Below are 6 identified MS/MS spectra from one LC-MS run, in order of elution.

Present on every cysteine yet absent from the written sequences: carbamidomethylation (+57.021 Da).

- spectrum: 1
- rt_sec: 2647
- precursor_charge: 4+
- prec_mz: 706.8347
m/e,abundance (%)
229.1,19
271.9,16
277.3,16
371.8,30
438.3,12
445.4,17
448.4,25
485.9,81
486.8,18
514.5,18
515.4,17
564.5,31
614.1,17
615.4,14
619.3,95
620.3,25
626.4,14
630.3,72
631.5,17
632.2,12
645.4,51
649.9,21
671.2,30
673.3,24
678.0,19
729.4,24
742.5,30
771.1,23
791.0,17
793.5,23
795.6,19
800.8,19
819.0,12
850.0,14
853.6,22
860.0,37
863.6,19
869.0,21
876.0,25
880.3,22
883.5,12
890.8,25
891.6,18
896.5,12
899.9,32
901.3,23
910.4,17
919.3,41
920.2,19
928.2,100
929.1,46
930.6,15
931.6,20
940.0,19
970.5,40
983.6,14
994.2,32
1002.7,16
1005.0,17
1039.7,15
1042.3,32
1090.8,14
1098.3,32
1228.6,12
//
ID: LRYHGDPMPCPKEDTPNSVWEPAK [90%]
Explained intensity: 38% | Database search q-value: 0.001 | Order not fixed by the main ion series: L1-D6, P7-M8, P9-T15, W20-K24
Peak annotations: b6++ at 371.8 | b8++ at 485.9 | y9++ at 514.5 | y16+++ at 619.3 | y5 at 630.3 | y5 isotope at 631.5 | y6 at 729.4 | b6 at 742.5 | b15++ at 899.9 | y16++ at 928.2 | y8 at 930.6 | b8 at 970.5 | b17++ at 1005.0 | y18++ at 1042.3 | b19++ at 1098.3

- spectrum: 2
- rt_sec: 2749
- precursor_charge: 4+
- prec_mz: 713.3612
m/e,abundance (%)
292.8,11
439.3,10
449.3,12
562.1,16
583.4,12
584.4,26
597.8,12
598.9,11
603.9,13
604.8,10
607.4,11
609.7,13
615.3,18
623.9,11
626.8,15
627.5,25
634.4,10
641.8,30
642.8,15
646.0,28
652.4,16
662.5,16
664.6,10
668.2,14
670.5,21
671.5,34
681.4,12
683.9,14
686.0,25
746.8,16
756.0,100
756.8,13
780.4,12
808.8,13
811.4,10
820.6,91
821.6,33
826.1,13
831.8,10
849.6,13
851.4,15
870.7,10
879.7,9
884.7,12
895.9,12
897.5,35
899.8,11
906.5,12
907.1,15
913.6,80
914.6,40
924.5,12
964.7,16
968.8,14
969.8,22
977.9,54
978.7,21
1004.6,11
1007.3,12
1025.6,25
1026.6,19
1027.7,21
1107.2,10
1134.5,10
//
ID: EIRPNSTVQWEEVCRPWVSGHRK [90%]
Explained intensity: 36% | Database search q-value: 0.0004 | Order not fixed by the main ion series: E1-V8, E12-C14, R15-V18, S19-K23
Peak annotations: b8++ at 449.3 | y9++ at 562.1 | y5 at 584.4 | y12++ at 756.0 | y13++ at 820.6 | b8 at 897.5 | y14++ at 913.6 | y15++ at 977.9 | b9 at 1025.6 | b9 isotope at 1026.6 | b18++ at 1134.5

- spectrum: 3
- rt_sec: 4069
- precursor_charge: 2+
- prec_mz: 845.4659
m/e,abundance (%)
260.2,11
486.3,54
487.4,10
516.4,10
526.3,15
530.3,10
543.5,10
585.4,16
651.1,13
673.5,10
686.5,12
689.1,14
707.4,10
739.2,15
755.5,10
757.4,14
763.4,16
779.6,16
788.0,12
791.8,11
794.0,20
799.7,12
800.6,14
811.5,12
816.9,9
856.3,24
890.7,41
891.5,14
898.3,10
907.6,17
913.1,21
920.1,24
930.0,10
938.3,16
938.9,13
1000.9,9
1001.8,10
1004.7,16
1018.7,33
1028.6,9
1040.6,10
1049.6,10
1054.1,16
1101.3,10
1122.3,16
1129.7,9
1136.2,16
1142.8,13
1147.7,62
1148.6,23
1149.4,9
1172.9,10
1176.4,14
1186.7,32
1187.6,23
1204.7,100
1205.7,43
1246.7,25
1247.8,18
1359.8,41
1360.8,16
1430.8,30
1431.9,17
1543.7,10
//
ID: MKALVEQGFTVPEIK [99%]
Explained intensity: 53% | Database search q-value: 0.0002 | Order not fixed by the main ion series: M1-K2, G8-F9, P12-K15
Peak annotations: b2 or y2 at 260.2 | y4 at 486.3 | y4 isotope at 487.4 | b5-NH3 at 526.3 | b5 at 543.5 | y5 at 585.4 | y6 at 686.5 | b7 at 800.6 | y8 at 890.7 | b9 at 1004.7 | y9 at 1018.7 | y10 at 1147.7 | y10 isotope at 1148.6 | b11-H2O at 1186.7 | b11 at 1204.7 | b11 isotope at 1205.7 | y11 at 1246.7 | y11 isotope at 1247.8 | y12 at 1359.8 | y12 isotope at 1360.8 | y13 at 1430.8 | y13 isotope at 1431.9

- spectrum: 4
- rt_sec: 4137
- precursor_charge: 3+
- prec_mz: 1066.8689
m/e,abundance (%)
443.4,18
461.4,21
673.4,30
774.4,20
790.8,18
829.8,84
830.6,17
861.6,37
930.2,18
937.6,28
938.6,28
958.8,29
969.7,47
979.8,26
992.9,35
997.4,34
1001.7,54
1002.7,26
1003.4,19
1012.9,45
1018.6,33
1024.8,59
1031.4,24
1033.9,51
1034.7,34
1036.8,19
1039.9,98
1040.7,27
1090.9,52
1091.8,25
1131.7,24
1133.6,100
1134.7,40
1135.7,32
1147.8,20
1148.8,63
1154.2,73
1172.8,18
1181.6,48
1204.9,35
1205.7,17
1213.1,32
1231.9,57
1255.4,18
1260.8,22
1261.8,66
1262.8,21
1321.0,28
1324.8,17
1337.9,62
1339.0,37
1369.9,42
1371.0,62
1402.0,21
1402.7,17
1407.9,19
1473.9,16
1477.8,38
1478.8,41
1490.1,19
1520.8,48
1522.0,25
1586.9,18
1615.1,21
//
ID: RM[+15.9949]PITYDNGFLFIHTDKPVYTPDQSVK [90%]
Explained intensity: 32% | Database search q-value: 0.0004 | Order not fixed by the main ion series: R1-L11, F12-I13, T15-D16, P18-V19, P22-D23, Q24-K27
Peak annotations: y4-H2O at 443.4 | y4 at 461.4 | y6 at 673.4 | y7 at 774.4 | b14++ at 861.6 | y8 at 937.6 | b16++ at 969.7 | b26+++ or y9-H2O at 1018.6 | b17++ at 1033.9 | b19++ at 1131.7 | y10 at 1133.6 | y10 isotope at 1134.7 | b20++ at 1213.1 | y11 at 1261.8 | y11 isotope at 1262.8 | b11 at 1324.8 | b23++ at 1369.9 | y13 at 1477.8 | y13 isotope at 1478.8 | y14 at 1615.1

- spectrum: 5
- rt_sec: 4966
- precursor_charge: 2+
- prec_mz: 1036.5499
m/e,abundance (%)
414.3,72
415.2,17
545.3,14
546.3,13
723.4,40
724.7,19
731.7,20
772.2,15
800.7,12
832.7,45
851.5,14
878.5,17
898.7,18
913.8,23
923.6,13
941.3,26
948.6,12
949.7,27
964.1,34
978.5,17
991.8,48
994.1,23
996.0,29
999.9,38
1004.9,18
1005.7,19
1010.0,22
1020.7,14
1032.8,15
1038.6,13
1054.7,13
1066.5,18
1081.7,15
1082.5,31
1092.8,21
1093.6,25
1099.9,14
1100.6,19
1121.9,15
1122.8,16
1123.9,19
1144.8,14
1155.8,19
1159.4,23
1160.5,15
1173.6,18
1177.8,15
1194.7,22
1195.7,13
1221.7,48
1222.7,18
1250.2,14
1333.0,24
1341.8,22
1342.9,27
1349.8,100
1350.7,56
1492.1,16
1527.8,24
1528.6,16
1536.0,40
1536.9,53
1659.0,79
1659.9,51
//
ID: SSAYKWKETLFSVMPGLK [99%]
Explained intensity: 50% | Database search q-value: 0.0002 | Order not fixed by the main ion series: A3-Y4, S12-V13, P15-K18
Peak annotations: y4 at 414.3 | y4 isotope at 415.2 | y5 at 545.3 | b6 at 723.4 | y14++ at 832.7 | b7 at 851.5 | y8 at 878.5 | y16++ at 949.7 | y9 at 991.8 | b9 at 1081.7 | y10 at 1092.8 | b10 at 1194.7 | b10 isotope at 1195.7 | y11 at 1221.7 | y11 isotope at 1222.7 | b11 at 1341.8 | y12 at 1349.8 | y12 isotope at 1350.7 | b13 at 1527.8 | b13 isotope at 1528.6 | y13 at 1536.0 | b14 at 1659.0 | b14 isotope at 1659.9

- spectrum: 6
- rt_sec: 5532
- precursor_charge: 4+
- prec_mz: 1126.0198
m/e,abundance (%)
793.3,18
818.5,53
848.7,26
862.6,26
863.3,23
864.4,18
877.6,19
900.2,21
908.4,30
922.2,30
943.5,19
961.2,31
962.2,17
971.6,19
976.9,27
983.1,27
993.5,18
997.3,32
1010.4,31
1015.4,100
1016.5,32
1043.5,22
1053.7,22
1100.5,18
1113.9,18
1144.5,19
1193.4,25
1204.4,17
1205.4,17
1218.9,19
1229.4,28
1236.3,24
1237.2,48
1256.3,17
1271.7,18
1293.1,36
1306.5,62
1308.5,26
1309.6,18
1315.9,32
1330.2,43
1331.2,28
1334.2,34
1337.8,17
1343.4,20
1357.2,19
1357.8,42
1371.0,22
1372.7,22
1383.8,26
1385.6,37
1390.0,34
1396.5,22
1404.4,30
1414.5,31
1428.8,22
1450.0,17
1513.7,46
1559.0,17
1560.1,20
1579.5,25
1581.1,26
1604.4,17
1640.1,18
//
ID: RDTANLFPQTSLTLHM[+15.9949]WPDTEGTFNVECLTTDHYTGGMK [90%]
Explained intensity: 28% | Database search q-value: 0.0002 | Order not fixed by the main ion series: R1-F7, P8-Q9, S11-L12, T13-L14, P18-E21, G22-V26, L29-T31, H33-G36, G37-K39
Peak annotations: y7 at 793.3 | b7 at 818.5 | b15++ at 848.7 | y8 at 908.4 | b16++ at 922.2 | b26+++ at 997.3 | b9 at 1043.5 | b10 at 1144.5 | b21++ at 1236.3 | y22++ at 1237.2 | y23++ at 1330.2 | b36+++ at 1390.0 | b13-NH3 at 1428.8 | b14 at 1559.0 | b27++ at 1560.1 | y27++ at 1579.5 | b28++ at 1640.1

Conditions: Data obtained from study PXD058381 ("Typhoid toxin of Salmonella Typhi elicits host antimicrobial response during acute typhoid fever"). The origin of the sample is Homo sapiens. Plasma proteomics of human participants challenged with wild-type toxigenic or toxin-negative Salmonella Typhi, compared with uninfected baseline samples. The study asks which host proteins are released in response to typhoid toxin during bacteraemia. Conditions of this sample: material: blood plasma, immunodepleted of 14 abundant proteins. Digestion of the proteins employed trypsin. Fragmentation: CID; instrument: LTQ Orbitrap Elite. Fragment m/z values are accurate only to about 0.5.